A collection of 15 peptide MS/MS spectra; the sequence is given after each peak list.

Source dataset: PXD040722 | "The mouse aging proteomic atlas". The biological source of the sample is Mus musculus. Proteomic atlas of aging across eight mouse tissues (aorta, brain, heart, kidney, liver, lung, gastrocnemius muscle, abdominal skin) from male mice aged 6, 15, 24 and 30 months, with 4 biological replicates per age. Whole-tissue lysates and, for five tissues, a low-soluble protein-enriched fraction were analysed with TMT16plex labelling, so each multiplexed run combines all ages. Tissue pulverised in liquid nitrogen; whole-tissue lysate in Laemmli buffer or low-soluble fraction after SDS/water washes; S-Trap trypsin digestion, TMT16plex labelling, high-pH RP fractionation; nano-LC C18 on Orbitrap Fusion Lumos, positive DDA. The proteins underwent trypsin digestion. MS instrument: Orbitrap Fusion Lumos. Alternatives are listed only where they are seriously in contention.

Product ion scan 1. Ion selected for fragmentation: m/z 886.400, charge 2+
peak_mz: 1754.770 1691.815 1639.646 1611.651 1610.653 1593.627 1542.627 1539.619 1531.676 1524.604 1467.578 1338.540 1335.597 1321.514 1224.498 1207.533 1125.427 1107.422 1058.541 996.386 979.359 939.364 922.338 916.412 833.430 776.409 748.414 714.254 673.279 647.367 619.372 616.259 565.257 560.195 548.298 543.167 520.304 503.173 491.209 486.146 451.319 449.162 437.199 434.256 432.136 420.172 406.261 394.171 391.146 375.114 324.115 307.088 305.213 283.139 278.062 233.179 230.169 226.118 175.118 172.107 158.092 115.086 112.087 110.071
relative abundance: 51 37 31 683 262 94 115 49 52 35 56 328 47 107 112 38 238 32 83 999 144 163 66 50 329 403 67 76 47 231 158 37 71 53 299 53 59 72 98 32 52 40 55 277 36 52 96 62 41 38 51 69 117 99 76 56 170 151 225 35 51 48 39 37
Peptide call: [+304.2071]-ENVEGPQC[+45.9877]QLC[+45.9877]R (0.90)
Protein match: Laminin subunit alpha-3 (Lama3, Q61789)
Location: 1425-1436
Species: Mus musculus
What each peak is: 112.087 = R-NH3 immonium; 158.092 = y1-NH3; 175.118 = y1; 226.118 = internal PQ; 278.062 = internal QC[+45.9877]; 283.139 = internal GPQ; 305.213 = cleaved tag; 307.088 = y2-NH3; 324.115 = y2; 375.114 = internal PQC[+45.9877]; 391.146 = internal C[+45.9877]QL; 406.261 = a1; 420.172 = y3-NH3; 432.136 = internal GPQC[+45.9877]; 434.256 = b1; 437.199 = y3; 503.173 = internal PQC[+45.9877]Q; 520.304 = a2; 548.298 = b2; 565.257 = y4; 616.259 = internal PQC[+45.9877]QL; 619.372 = a3; 647.367 = b3; 714.254 = y5; 748.414 = a4; 776.409 = b4; 833.430 = b5; 922.338 = y7-NH3; 939.364 = y7; 979.359 = y8-NH3; 996.386 = y8; 1058.541 = b7; 1107.422 = y9-H2O; 1125.427 = y9; 1207.533 = b8; 1224.498 = y10; 1321.514 = y11-NH3; 1335.597 = b9; 1338.540 = y11

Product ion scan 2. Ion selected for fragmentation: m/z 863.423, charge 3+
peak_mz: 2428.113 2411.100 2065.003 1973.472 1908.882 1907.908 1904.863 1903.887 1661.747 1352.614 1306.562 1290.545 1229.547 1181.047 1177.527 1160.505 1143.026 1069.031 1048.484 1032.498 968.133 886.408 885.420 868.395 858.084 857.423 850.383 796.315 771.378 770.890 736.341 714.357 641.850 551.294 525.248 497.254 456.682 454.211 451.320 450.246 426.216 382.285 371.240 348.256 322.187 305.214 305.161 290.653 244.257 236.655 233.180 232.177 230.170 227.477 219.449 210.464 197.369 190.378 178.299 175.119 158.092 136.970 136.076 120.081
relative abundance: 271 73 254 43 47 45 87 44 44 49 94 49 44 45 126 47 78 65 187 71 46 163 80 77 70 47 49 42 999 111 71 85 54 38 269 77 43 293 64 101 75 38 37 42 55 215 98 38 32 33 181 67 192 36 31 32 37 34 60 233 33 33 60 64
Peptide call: [+304.2071]-C[+45.9877]APNNK[+304.2071]EEYNGYTGAFR (0.90)
What each peak is: 120.081 = F immonium; 136.076 = Y immonium; 158.092 = y1-NH3; 175.119 = y1; 305.161 = y2-NH3; 305.214 = cleaved tag; 322.187 = y2; 426.216 = a1; 450.246 = y4; 454.211 = b1; 497.254 = a2; 525.248 = b2; 551.294 = y5; 641.850 = b6++; 714.357 = y6; 736.341 = b4; 770.890 = b8++; 771.378 = y7; 850.383 = b5; 857.423 = precursor-H2O+++; 868.395 = y8-NH3; 885.420 = y8; 1048.484 = y9; 1160.505 = y10-NH3; 1177.527 = y10; 1306.562 = y11

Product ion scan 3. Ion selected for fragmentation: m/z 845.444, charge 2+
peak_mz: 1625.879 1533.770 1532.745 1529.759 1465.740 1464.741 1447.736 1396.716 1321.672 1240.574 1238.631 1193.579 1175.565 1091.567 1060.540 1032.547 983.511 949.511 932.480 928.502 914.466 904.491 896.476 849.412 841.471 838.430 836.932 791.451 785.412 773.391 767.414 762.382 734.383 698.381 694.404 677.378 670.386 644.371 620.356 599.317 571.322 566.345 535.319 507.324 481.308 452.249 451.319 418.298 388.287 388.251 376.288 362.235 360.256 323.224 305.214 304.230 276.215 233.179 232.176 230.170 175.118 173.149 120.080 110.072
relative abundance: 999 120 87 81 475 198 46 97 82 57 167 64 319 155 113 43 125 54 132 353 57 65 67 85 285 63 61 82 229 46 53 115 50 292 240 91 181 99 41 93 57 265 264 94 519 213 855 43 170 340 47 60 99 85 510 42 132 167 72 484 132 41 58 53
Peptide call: (tmtpro)-M(ox)FYSFQDK(tmtpro) (0.99)
Calculated monoisotopic mass: 1688.8729 Da
Matched intensity: 46%
Backbone bonds with an ion: 7 of 7
Residues the ladder does not order: none
What each peak is: 120.080 = F immonium; 305.214 = cleaved tag; 451.319 = y1; 452.249 = b1; 535.319 = b2-CH4SO; 566.345 = y2; 571.322 = a2; 599.317 = b2; 677.378 = y3-NH3; 694.404 = y3; 698.381 = b3-CH4SO; 734.383 = a3; 762.382 = b3; 785.412 = b4-CH4SO; 836.932 = precursor-NH3++; 841.471 = y4; 849.412 = b4; 928.502 = y5; 932.480 = b5-CH4SO; 1060.540 = b6-CH4SO; 1091.567 = y6; 1175.565 = b7-CH4SO; 1238.631 = y7

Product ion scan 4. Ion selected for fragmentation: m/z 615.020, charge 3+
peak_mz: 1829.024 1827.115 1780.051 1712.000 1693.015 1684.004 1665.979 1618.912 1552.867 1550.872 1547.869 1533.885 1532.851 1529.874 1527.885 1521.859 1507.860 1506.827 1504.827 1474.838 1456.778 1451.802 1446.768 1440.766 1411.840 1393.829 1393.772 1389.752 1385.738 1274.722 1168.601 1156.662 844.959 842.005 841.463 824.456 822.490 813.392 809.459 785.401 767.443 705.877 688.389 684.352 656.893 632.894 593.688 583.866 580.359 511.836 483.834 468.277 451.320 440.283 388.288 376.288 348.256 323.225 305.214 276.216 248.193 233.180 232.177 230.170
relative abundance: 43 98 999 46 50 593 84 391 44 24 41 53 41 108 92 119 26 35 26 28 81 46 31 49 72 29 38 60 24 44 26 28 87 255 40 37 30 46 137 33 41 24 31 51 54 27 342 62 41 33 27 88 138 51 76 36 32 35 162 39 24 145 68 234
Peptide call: (tmtpro)-YSEEM(ox)K(tmtpro)K(tmtpro) (0.90)
Calculated monoisotopic mass: 1842.0379 Da
Matched intensity: 16%
Backbone bonds with an ion: 4 of 6
Protein match: Transcriptional activator protein Pur-alpha (Pura, P42669)
Location: 273-279
Species: Mus musculus
Residues the ladder does not order: S2-E3, M5-K6
What each peak is: 305.214 = cleaved tag; 440.283 = a1; 451.320 = y1; 468.277 = b1; 580.359 = y4++; 593.688 = precursor-CH4SO+++; 684.352 = b3; 688.389 = y6++; 785.401 = a4; 813.392 = b4

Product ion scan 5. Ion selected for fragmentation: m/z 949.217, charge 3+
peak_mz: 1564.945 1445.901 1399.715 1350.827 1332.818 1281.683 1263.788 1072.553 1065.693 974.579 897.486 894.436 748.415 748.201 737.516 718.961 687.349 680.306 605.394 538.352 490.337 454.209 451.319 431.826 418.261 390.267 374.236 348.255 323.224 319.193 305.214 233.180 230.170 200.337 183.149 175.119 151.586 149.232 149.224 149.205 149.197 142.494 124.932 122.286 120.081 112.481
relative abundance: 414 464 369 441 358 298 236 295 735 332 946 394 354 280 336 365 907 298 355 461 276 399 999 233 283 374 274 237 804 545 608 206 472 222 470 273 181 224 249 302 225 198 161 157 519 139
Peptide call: [+304.2071]-K[+304.2071]GLASPTSITPISSPLC[+45.9877]SK[+304.2071] (0.90)
Protein match: Supervillin (Svil, Q8K4L3)
Location: 1177-1195
Species: Mus musculus
What each peak is: 305.214 = cleaved tag; 451.319 = y1; 538.352 = y2; 687.349 = y3; 737.516 = b1; 748.415 = y11++; 897.486 = y5; 1065.693 = b5; 1263.788 = b7; 1281.683 = y9; 1332.818 = b8-H2O; 1350.827 = b8; 1445.901 = b9-H2O; 1564.945 = b10

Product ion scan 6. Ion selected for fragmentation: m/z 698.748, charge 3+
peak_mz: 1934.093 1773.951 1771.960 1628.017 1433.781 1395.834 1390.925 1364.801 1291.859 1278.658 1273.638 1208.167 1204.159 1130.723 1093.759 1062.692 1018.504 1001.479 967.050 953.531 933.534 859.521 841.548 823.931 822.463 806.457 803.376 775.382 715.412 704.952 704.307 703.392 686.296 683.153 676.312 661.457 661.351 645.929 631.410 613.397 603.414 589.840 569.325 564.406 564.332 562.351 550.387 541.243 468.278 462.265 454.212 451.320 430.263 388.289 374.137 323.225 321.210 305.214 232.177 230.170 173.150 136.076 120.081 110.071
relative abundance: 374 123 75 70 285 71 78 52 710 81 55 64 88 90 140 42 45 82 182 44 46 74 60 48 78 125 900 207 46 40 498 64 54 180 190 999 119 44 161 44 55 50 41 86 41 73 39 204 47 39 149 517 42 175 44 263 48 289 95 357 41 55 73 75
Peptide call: [+304.2071]-C[+45.9877]SYVPTK[+304.2071]PIK[+304.2071] (0.90)
Protein match: Filamin-C (Flnc, Q8VHX6)
Location: 729-738
Species: Mus musculus
What each peak is: 136.076 = Y immonium; 305.214 = cleaved tag; 451.320 = y1; 454.212 = b1; 541.243 = b2; 564.406 = y2; 613.397 = internal PTK[+304.2071]-H2O; 631.410 = internal PTK[+304.2071]; 661.457 = y3; 676.312 = a3; 686.296 = b3-H2O; 704.307 = b3; 775.382 = a4; 803.376 = b4; 822.463 = b9++; 841.548 = internal PTK[+304.2071]PI; 1001.479 = b6; 1093.759 = y4; 1291.859 = y6; 1390.925 = y7; 1433.781 = b7

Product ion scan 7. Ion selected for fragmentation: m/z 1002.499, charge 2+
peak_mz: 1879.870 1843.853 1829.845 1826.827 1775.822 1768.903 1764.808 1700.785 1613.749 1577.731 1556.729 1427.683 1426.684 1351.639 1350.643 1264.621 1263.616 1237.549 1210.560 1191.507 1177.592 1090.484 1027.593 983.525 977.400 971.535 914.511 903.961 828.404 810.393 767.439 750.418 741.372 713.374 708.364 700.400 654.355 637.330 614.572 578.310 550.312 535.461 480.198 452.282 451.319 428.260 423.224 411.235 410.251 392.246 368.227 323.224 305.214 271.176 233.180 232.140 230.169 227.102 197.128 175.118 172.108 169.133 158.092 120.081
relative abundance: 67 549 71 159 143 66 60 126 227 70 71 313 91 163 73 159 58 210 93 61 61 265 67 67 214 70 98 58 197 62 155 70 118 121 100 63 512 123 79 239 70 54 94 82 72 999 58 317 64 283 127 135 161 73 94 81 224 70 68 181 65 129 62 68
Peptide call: [+304.2071]-SGEYSC[+45.9877]IFLPEPVGR (0.90)
Protein match: Basigin (Bsg, P18572)
Location: 198-212
Species: Mus musculus
What each peak is: 120.081 = F immonium; 158.092 = y1-NH3; 169.133 = internal PV-CO; 175.118 = y1; 197.128 = internal PV; 227.102 = internal PE; 232.140 = y2; 305.214 = cleaved tag; 392.246 = b1; 410.251 = y4-H2O; 411.235 = y4-NH3; 423.224 = internal PEPV; 428.260 = y4; 550.312 = a3; 578.310 = b3; 637.330 = y6-NH3; 654.355 = y6; 713.374 = a4; 741.372 = b4; 750.418 = y7-NH3; 767.439 = y7; 810.393 = b5-H2O; 828.404 = b5; 914.511 = y8; 977.400 = b6; 1027.593 = y9; 1090.484 = b7; 1237.549 = b8; 1263.616 = y11; 1350.643 = b9; 1426.684 = y12

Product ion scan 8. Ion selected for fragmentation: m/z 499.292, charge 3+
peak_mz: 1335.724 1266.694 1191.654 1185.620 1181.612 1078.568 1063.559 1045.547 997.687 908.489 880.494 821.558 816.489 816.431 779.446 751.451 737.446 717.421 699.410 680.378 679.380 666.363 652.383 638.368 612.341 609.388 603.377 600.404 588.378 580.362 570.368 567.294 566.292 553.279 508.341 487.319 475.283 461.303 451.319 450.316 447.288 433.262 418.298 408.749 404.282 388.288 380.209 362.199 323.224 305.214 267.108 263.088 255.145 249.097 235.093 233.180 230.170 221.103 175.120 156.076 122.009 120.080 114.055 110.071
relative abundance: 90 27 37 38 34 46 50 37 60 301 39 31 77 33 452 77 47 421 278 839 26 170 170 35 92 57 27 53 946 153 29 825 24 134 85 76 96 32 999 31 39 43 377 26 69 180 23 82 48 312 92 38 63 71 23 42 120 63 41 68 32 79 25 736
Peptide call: [+304.2071]-LC[+45.9877]VLHEK[+304.2071] (0.90)
What each peak is: 110.071 = H immonium; 249.097 = internal HE-H2O; 267.108 = internal HE; 305.214 = cleaved tag; 418.298 = b1; 451.319 = y1; 567.294 = b2; 580.362 = y2; 638.368 = a3; 666.363 = b3; 699.410 = y3-H2O; 717.421 = y3; 751.451 = a4; 779.446 = b4; 1045.547 = b6; 1078.568 = y6

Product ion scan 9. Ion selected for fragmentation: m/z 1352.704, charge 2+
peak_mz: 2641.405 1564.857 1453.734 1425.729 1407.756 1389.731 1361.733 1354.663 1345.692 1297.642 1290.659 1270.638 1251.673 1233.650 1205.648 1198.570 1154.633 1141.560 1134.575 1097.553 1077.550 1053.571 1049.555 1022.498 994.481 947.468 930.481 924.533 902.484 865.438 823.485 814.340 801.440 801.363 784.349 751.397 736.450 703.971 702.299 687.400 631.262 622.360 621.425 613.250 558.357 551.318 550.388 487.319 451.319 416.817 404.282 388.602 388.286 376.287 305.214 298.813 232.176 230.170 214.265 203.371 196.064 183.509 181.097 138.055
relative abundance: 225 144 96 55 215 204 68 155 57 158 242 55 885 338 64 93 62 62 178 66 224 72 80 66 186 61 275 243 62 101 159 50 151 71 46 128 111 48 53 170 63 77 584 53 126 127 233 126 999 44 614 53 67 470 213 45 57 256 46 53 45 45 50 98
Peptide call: (tmtpro)-VM(ox)AENEFGVGVPTETSDAVK(tmtpro) (0.99)
Calculated monoisotopic mass: 2703.3922 Da
Matched intensity: 79%
Backbone bonds with an ion: 19 of 19
Protein match: Titin (Ttn, A2ASS6)
Location: 25978-25997
Species: Mus musculus
Residues the ladder does not order: none
What each peak is: 305.214 = cleaved tag; 376.287 = a1; 404.282 = b1; 451.319 = y1; 487.319 = b2-CH4SO; 550.388 = y2; 551.318 = b2; 558.357 = b3-CH4SO; 621.425 = y3; 622.360 = b3; 687.400 = b4-CH4SO; 736.450 = y4; 751.397 = b4; 801.440 = b5-CH4SO; 823.485 = y5; 865.438 = b5; 924.533 = y6; 930.481 = b6-CH4SO; 994.481 = b6; 1053.571 = y7; 1077.550 = y18++; 1134.575 = b8-CH4SO; 1141.560 = b7; 1154.633 = y8; 1198.570 = b8; 1233.650 = y9-H2O; 1251.673 = y9; 1290.659 = b10-CH4SO; 1297.642 = b9; 1354.663 = b10; 1389.731 = b11-CH4SO; 1407.756 = y11; 1425.729 = a11; 1453.734 = b11

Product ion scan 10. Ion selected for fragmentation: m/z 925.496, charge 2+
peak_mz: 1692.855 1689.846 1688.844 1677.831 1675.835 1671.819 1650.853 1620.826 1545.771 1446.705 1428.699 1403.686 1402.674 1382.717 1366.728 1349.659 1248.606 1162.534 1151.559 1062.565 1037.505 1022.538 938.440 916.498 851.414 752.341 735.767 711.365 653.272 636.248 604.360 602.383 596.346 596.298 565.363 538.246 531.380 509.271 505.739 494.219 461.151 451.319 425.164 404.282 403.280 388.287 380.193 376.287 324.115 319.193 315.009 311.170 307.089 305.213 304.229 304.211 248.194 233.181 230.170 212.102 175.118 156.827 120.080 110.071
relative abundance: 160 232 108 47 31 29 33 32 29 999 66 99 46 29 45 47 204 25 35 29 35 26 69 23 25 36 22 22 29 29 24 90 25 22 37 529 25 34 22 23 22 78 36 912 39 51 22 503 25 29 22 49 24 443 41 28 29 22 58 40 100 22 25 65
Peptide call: [+304.2071]-VPTPNVSVVDLTC[+45.9877]R (0.90)
What each peak is: 175.118 = y1; 212.102 = internal PN; 305.213 = cleaved tag; 307.089 = y2-NH3; 311.170 = internal PNV; 324.115 = y2; 376.287 = a1; 404.282 = b1; 425.164 = y3; 509.271 = internal PTPNV; 538.246 = y4; 596.298 = internal PTPNVS; 602.383 = b3; 636.248 = y5-NH3; 653.272 = y5; 752.341 = y6; 851.414 = y7; 916.498 = precursor-H2O++; 938.440 = y8; 1037.505 = y9; 1151.559 = y10; 1248.606 = y11; 1349.659 = y12; 1428.699 = y13-H2O; 1446.705 = y13

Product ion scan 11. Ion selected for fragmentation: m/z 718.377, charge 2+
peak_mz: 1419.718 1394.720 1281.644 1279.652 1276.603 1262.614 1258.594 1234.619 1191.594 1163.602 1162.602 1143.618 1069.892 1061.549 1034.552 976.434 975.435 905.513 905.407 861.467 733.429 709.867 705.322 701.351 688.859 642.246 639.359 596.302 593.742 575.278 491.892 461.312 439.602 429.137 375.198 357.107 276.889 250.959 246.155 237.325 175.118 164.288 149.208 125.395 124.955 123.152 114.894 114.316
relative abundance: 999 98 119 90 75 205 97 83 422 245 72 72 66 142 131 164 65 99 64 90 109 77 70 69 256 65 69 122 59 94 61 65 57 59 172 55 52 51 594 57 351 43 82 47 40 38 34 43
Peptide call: (tmtpro)-RAAEEAEEAR (0.98)
Calculated monoisotopic mass: 1434.7388 Da
Matched intensity: 26%
Backbone bonds with an ion: 5 of 9
Protein match: Plectin (Plec, Q9QXS1)
Location: 2233-2242
Species: Mus musculus
Residues the ladder does not order: A2-E5, A6-E7
What each peak is: 175.118 = y1; 246.155 = y2; 375.198 = y3; 461.312 = b1; 575.278 = y5; 709.867 = precursor-NH3++; 861.467 = b5; 975.435 = y9; 1061.549 = b7

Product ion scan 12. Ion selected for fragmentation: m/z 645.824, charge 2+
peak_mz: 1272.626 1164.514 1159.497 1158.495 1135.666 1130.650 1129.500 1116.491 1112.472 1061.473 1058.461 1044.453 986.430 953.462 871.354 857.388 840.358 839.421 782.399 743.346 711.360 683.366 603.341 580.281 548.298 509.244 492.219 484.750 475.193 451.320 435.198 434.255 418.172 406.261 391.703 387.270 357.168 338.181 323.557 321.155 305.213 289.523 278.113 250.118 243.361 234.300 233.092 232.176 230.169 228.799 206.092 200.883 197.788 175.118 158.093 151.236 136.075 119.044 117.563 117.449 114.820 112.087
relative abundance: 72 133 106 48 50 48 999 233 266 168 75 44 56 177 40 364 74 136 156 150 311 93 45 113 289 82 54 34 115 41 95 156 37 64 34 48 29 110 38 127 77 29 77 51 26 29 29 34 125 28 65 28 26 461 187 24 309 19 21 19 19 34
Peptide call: (tmtpro)-ENYAGNYR (0.99)
Calculated monoisotopic mass: 1289.6325 Da
Matched intensity: 53%
Backbone bonds with an ion: 7 of 7
Protein match: Myosin-binding protein C, slow-type (Mybpc1, A0A571BEN1)
Location: 121-128
Species: Mus musculus
Residues the ladder does not order: none
What each peak is: 112.087 = R-NH3 immonium; 136.075 = Y immonium; 158.093 = y1-NH3; 175.118 = y1; 250.118 = internal NY-CO; 278.113 = internal NY; 305.213 = cleaved tag; 321.155 = y2-NH3; 338.181 = y2; 406.261 = a1; 434.255 = b1; 435.198 = y3-NH3; 492.219 = y4-NH3; 509.244 = y4; 548.298 = b2; 580.281 = y5; 683.366 = a3; 711.360 = b3; 743.346 = y6; 782.399 = b4; 839.421 = b5; 840.358 = y7-NH3; 857.388 = y7; 953.462 = b6

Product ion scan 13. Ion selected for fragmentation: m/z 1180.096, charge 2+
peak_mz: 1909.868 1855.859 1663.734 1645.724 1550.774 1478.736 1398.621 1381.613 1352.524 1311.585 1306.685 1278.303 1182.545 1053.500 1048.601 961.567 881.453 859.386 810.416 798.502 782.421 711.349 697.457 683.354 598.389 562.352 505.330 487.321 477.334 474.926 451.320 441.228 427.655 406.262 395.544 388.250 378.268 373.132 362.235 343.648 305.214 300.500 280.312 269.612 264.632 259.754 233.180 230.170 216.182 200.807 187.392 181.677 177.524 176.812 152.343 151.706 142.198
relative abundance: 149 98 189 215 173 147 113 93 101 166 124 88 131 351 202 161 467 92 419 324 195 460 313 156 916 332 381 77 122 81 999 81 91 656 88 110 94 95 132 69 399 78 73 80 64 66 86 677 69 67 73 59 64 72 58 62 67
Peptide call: [+304.2071]-TVGC[+45.9877]VAGDEESYTVFK[+304.2071] (0.90)
Protein match: Creatine kinase M-type (Ckm, P07310)
Location: 71-86
Species: Mus musculus
What each peak is: 305.214 = cleaved tag; 378.268 = a1; 406.262 = b1; 451.320 = y1; 477.334 = a2; 487.321 = b2-H2O; 505.330 = b2; 562.352 = b3; 598.389 = y2; 683.354 = a4; 697.457 = y3; 711.349 = b4; 782.421 = a5; 798.502 = y4; 810.416 = b5; 881.453 = b6; 961.567 = y5; 1048.601 = y6; 1053.500 = b8; 1182.545 = b9; 1306.685 = y8; 1311.585 = b10; 1398.621 = b11; 1478.736 = y10

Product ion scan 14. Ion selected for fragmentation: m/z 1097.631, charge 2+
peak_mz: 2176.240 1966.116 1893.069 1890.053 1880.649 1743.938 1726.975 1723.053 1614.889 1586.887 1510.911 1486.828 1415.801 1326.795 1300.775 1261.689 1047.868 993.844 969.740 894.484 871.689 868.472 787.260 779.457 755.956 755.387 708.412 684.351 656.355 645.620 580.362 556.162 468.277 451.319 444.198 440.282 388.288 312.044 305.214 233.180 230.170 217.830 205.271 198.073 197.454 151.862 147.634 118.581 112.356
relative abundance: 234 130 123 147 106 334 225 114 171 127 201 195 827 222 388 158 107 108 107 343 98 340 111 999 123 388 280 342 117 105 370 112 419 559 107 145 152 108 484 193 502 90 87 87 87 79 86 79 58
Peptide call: (tmtpro)-YSEALK(tmtpro)DAQEK(tmtpro) (0.99)
Calculated monoisotopic mass: 2193.2463 Da
Matched intensity: 65%
Backbone bonds with an ion: 9 of 10
Residues the ladder does not order: S2-E3
What each peak is: 305.214 = cleaved tag; 440.282 = a1; 451.319 = y1; 468.277 = b1; 580.362 = y2; 656.355 = a3; 684.351 = b3; 755.387 = b4; 755.956 = y8++; 779.457 = y4; 868.472 = b5; 894.484 = y5; 1300.775 = b6; 1326.795 = y6; 1415.801 = b7; 1486.828 = b8; 1510.911 = y8; 1614.889 = b9; 1726.975 = y10; 1743.938 = b10

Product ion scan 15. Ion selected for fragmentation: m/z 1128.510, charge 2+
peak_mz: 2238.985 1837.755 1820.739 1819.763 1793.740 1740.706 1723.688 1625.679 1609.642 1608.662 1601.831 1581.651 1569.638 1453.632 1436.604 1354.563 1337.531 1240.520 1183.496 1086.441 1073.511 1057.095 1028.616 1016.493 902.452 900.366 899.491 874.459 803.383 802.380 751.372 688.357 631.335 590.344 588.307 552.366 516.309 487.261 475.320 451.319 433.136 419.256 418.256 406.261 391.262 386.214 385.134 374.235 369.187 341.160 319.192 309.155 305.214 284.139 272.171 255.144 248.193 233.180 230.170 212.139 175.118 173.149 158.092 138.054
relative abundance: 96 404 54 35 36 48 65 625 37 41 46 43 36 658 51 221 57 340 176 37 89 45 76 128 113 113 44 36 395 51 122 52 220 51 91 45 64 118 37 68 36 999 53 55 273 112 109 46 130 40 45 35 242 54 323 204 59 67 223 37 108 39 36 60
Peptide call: [+304.2071]-NPDGDVNGPWC[+45.9877]YTTNPR (0.90)
Protein match: Plasminogen (Plg, P20918)
Location: 533-549
Species: Mus musculus
What each peak is: 158.092 = y1-NH3; 175.118 = y1; 255.144 = y2-NH3; 272.171 = y2; 284.139 = internal PW; 305.214 = cleaved tag; 341.160 = internal GPW; 369.187 = y3-NH3; 385.134 = internal PDGD; 386.214 = y3; 391.262 = a1; 419.256 = b1; 433.136 = internal PWC[+45.9877]; 487.261 = y4; 516.309 = b2; 588.307 = y5; 631.335 = b3; 688.357 = b4; 751.372 = y6; 803.383 = b5; 874.459 = a6; 900.366 = y7; 902.452 = b6; 1016.493 = b7; 1073.511 = b8; 1086.441 = y8; 1183.496 = y9; 1240.520 = y10; 1337.531 = y11-NH3; 1354.563 = y11; 1436.604 = y12-NH3; 1453.632 = y12; 1608.662 = y14-NH3; 1625.679 = y14; 1723.688 = y15-NH3; 1740.706 = y15; 1819.763 = y16-H2O; 1820.739 = y16-NH3; 1837.755 = y16